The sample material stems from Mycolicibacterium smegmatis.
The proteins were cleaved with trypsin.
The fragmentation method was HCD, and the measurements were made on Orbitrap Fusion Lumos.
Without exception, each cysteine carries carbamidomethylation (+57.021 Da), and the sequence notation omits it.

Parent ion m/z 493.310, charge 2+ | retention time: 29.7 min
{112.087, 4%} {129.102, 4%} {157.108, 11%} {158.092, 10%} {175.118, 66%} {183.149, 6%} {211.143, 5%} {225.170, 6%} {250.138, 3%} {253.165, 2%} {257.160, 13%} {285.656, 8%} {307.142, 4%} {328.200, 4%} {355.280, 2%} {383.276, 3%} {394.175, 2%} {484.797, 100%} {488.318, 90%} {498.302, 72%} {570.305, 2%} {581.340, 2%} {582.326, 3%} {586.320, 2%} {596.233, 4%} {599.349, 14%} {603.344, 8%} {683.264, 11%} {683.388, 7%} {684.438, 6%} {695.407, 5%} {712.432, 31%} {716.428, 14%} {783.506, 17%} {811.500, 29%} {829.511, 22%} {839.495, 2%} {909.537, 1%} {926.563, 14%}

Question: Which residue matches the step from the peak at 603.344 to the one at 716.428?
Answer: The distance between the peaks is 113.084, which fits the residue mass of leucine or isoleucine (L/I), 113.084.

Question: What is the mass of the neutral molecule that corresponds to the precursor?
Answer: (m/z − 1.00728) × 2 = 984.605 Da.

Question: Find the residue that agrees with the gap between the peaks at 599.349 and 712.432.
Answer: Observed 113.083, residue mass 113.084, matched to leucine or isoleucine (L/I).

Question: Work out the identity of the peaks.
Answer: parent-NH3^2+ = 484.797, y4 = 488.318, b4 = 498.302, y1 = 175.118, b6 = 712.432, b7 = 811.500, y7 = 829.511, a7 = 783.506, b5 = 599.349, y6 = 716.428, y2-NH3 = 257.160, y1-H2O = 157.108, y1-NH3 = 158.092, y5 = 603.344, a6 = 684.438, b6-NH3 = 695.407, immonium R-NH3 = 112.087, b3 = 383.276, b5-NH3 = 582.326, b2-NH3 = 253.165, b5-H2O = 581.340, y5-NH3 = 586.320, a3 = 355.280

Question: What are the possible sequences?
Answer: RLIDTLVR
Certainty: 0.99
Probably mixed in: CLKAPILSDSSCK, charge 3, m/z 493.58; its peaks: y2 = 307.142, y3 = 394.175, b5 = 570.305, y5 = 596.233, y6 = 683.264, b6 = 683.388